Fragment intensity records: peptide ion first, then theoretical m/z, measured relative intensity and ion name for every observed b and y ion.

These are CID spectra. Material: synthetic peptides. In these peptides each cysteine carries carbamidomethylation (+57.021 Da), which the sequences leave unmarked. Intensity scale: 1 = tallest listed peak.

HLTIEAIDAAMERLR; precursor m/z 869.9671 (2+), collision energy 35
251.150 [0.03] <b2>; 288.203 [0.02] <y2>; 352.198 [0.03] <b3>; 423.734 [0.02] <y7(2+)>; 444.304 [0.07] <y3>; 447.240 [0.04] <b8(2+)>; 465.282 [0.02] <b4>; 481.248 [0.01] <y8(2+)>; 518.277 [0.01] <b10(2+)>; 573.308 [0.03] <y10(2+)>;
573.347 [0.03] <y4>; 594.325 [0.07] <b5>; 637.830 [0.02] <y11(2+)>; 648.319 [0.02] <b12(2+)>; 665.362 [0.09] <b6>; 694.372 [0.02] <y12(2+)>; 704.387 [0.03] <y5>; 726.369 [0.03] <b13(2+)>; 744.896 [0.14] <y13(2+)>; 775.424 [0.04] <y6>;
778.446 [0.09] <b7>; 801.438 [0.08] <y14(2+)>; 846.461 [1.00] <y7>; 893.473 [0.46] <b8>; 961.488 [0.05] <y8>; 964.510 [0.02] <b9>; 1035.547 [0.03] <b10>; 1074.572 [0.03] <y9>; 1145.609 [0.10] <y10>; 1166.587 [0.02] <b11>;
1274.652 [0.06] <y11>; 1295.630 [0.06] <b12>; 1387.736 [0.01] <y12>; 1451.731 [0.03] <b13>; 1488.784 [0.03] <y13>; 1564.815 [0.07] <b14>; 1601.868 [0.01] <y14>

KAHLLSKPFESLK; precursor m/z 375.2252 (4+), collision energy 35
113.071 [0.01] <b3(3+)>; 147.113 [0.20] <y1>; 169.103 [0.03] <b3(2+)>; 174.118 [0.01] <y3(2+)>; 188.460 [0.01] <b5(3+)>; 200.139 [0.03] <b2>; 217.471 [0.12] <b6(3+)>; 225.645 [0.03] <b4(2+)>; 260.169 [0.38] <b7(3+)>; 260.197 [0.38] <y2>;
282.187 [0.10] <b5(2+)>; 283.501 [0.01] <y7(3+)>; 292.520 [0.01] <b8(3+)>; 312.174 [0.02] <y5(2+)>; 312.511 [0.02] <y8(3+)>; 325.703 [0.03] <b6(2+)>; 337.198 [0.17] <b3>; 341.543 [0.03] <b9(3+)>; 347.229 [0.14] <y3>; 350.206 [0.14] <y9(3+)>;
360.700 [0.30] <y6(2+)>; 384.557 [0.01] <b10(3+)>; 387.901 [0.50] <y10(3+)>; 413.568 [0.03] <b11(3+)>; 424.747 [0.08] <y7(2+)>; 433.587 [0.42] <y11(3+)>; 438.277 [0.02] <b8(2+)>; 450.282 [0.06] <b4>; 457.266 [1.00] <y12(3+)>; 468.263 [0.86] <y8(2+)>;
476.271 [0.09] <y4>; 524.805 [0.68] <y9(2+)>; 563.366 [0.01] <b5>; 576.332 [0.02] <b10(2+)>; 581.348 [0.23] <y10(2+)>; 619.848 [0.10] <b11(2+)>; 623.340 [0.04] <y5>; 649.877 [0.01] <y11(2+)>; 650.398 [0.02] <b6>; 676.390 [0.03] <b12(2+)>;
685.396 [0.01] <y12(2+)>; 720.393 [0.48] <y6>; 778.493 [0.01] <b7>; 848.488 [0.01] <y7>; 875.546 [0.01] <b8>; 935.520 [0.01] <y8>; 1048.604 [0.01] <y9>; 1238.689 [0.01] <b11>

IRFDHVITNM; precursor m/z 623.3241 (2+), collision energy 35
264.101 [0.22] <y2>; 270.192 [0.03] <b2>; 335.177 [0.06] <b5(2+)>; 365.149 [0.32] <y3>; 384.711 [0.22] <b6(2+)>; 415.197 [0.01] <y7(2+)>; 417.261 [0.01] <b3>; 441.253 [0.28] <b7(2+)>; 478.233 [0.24] <y4>; 491.777 [0.23] <b8(2+)>;
532.288 [0.24] <b4>; 577.301 [0.10] <y5>; 669.347 [0.21] <b5>; 714.360 [0.06] <y6>; 768.415 [0.61] <b6>; 829.387 [0.01] <y7>; 881.499 [1.00] <b7>; 976.456 [0.03] <y8>; 982.547 [0.18] <b8>; 1096.590 [0.01] <b9>;
1132.557 [0.01] <y9>

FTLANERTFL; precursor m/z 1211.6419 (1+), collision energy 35
362.207 [0.01] <b3>; 380.218 [0.01] <y3>; 433.245 [0.03] <b4>; 536.319 [0.80] <y4>; 547.287 [0.04] <b5>; 665.362 [0.14] <y5>; 676.330 [0.10] <b6>; 779.405 [0.10] <y6>; 832.431 [1.00] <b7>; 850.442 [0.50] <y7>;
933.479 [0.33] <b8>; 963.526 [0.22] <y8>; 1064.573 [0.12] <y9>; 1080.547 [0.65] <b9>

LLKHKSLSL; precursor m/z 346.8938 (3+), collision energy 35
110.071 [0.02] <Imm-H>; 132.102 [0.35] <y1>; 178.139 [0.01] <b3(2+)>; 219.134 [0.10] <y2>; 227.175 [0.10] <b2>; 246.668 [0.05] <b4(2+)>; 310.716 [0.02] <b5(2+)>; 354.232 [0.03] <b6(2+)>; 355.270 [0.01] <b3>; 406.753 [0.29] <y7(2+)>;
410.774 [0.27] <b7(2+)>; 419.250 [0.04] <y4>; 463.295 [1.00] <y8(2+)>; 492.329 [0.02] <b4>; 547.345 [0.04] <y5>; 620.424 [0.01] <b5>; 684.404 [0.06] <y6>; 707.456 [0.01] <b6>

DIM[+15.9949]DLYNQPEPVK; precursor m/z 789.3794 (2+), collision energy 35
229.118 [0.01] <b2>; 246.181 [0.01] <y2>; 343.234 [0.29] <y3>; 376.154 [0.08] <b3>; 406.219 [0.01] <y7(2+)>; 472.277 [0.03] <y4>; 491.181 [0.17] <b4>; 544.293 [0.01] <y9(2+)>; 569.329 [0.98] <y5>; 601.806 [0.01] <y10(2+)>;
604.265 [0.43] <b5>; 675.324 [0.58] <y11(2+)>; 697.388 [0.20] <y6>; 731.866 [0.04] <y12(2+)>; 767.328 [0.53] <b6>; 811.431 [0.73] <y7>; 881.371 [0.15] <b7>; 974.494 [1.00] <y8>; 1009.430 [0.65] <b8>; 1087.578 [0.08] <y9>;
1106.482 [0.02] <b9>; 1202.605 [0.20] <y10>; 1235.525 [0.25] <b10>; 1332.578 [0.01] <b11>; 1349.641 [0.04] <y11>; 1431.646 [0.24] <b12>

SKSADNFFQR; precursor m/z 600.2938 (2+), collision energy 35
175.119 [0.03] <y1>; 216.134 [0.18] <b2>; 245.119 [0.01] <b5(2+)>; 302.140 [0.01] <b6(2+)>; 303.166 [0.08] <b3>; 303.178 [0.08] <y2>; 356.182 [0.01] <y5(2+)>; 374.203 [0.04] <b4>; 450.246 [0.12] <y3>; 489.230 [0.34] <b5>;
513.238 [0.01] <b9(2+)>; 556.778 [0.11] <y9(2+)>; 597.314 [0.01] <y4>; 603.273 [0.01] <b6>; 711.357 [0.59] <y5>; 750.342 [0.03] <b7>; 826.384 [0.21] <y6>; 897.410 [0.31] <b8>; 897.421 [0.31] <y7>; 984.453 [1.00] <y8>;
1025.469 [0.05] <b9>

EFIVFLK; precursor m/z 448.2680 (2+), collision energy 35
147.113 [0.02] <y1>; 253.670 [0.01] <y4(2+)>; 260.197 [0.16] <y2>; 277.118 [0.01] <b2>; 310.213 [0.04] <y5(2+)>; 383.747 [0.01] <y6(2+)>; 390.202 [0.01] <b3>; 407.265 [1.00] <y3>; 489.271 [0.01] <b4>; 506.334 [0.30] <y4>;
619.418 [0.14] <y5>; 636.339 [0.01] <b5>; 749.423 [0.01] <b6>; 766.486 [0.01] <y6>

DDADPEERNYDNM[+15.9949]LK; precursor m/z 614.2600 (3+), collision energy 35
204.120 [0.01] <y3(2+)>; 231.061 [0.10] <b2>; 260.197 [0.01] <y2>; 261.141 [0.01] <y4(2+)>; 302.098 [0.06] <b3>; 318.655 [0.01] <y5(2+)>; 400.186 [0.02] <y6(2+)>; 407.232 [0.01] <y3>; 417.125 [0.15] <b4>; 457.208 [0.01] <y7(2+)>;
464.686 [0.01] <b8(2+)>; 514.178 [0.02] <b5>; 521.275 [0.04] <y4>; 521.707 [0.04] <b9(2+)>; 535.258 [0.03] <y8(2+)>; 599.780 [0.03] <y9(2+)>; 603.239 [0.07] <b10(2+)>; 636.302 [0.06] <y5>; 643.221 [0.01] <b6>; 660.752 [0.01] <b11(2+)>;
664.301 [0.02] <y10(2+)>; 712.827 [1.00] <y11(2+)>; 717.774 [0.01] <b12(2+)>; 770.341 [0.36] <y12(2+)>; 772.263 [0.01] <b7>; 791.292 [0.01] <b13(2+)>; 799.365 [0.03] <y6>; 805.859 [0.54] <y13(2+)>; 847.834 [0.01] <b14(2+)>; 863.373 [0.01] <y14(2+)>;
913.408 [0.01] <y7>; 928.364 [0.01] <b8>; 1042.407 [0.01] <b9>; 1069.510 [0.01] <y8>; 1205.471 [0.01] <b10>; 1320.497 [0.01] <b11>

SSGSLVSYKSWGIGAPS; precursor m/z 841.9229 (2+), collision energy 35
274.140 [0.01] <y3>; 319.125 [0.01] <b4>; 331.161 [0.06] <y4>; 432.209 [0.02] <b5>; 444.245 [0.05] <y5>; 455.237 [0.01] <b9(2+)>; 501.267 [0.06] <y6>; 531.277 [0.10] <b6>; 533.272 [0.01] <y10(2+)>; 576.788 [0.01] <y11(2+)>;
618.309 [0.03] <b7>; 620.304 [0.01] <b12(2+)>; 626.322 [0.01] <y12(2+)>; 676.846 [0.02] <b13(2+)>; 682.864 [0.03] <y13(2+)>; 687.346 [0.05] <y7>; 705.357 [0.02] <b14(2+)>; 740.875 [0.37] <b15(2+)>; 754.891 [0.03] <y15(2+)>; 774.378 [0.10] <y8>;
781.373 [0.07] <b8>; 789.402 [0.09] <b16(2+)>; 798.407 [0.02] <y16(2+)>; 902.473 [0.15] <y9>; 909.468 [0.07] <b9>; 996.500 [0.07] <b10>; 1065.536 [0.11] <y10>; 1152.568 [0.36] <y11>; 1182.579 [0.16] <b11>; 1239.600 [0.08] <b12>;
1251.637 [0.12] <y12>; 1352.684 [0.43] <b13>; 1364.721 [0.01] <y13>; 1409.706 [0.05] <b14>; 1451.753 [0.01] <y14>; 1480.743 [1.00] <b15>; 1595.806 [0.01] <y16>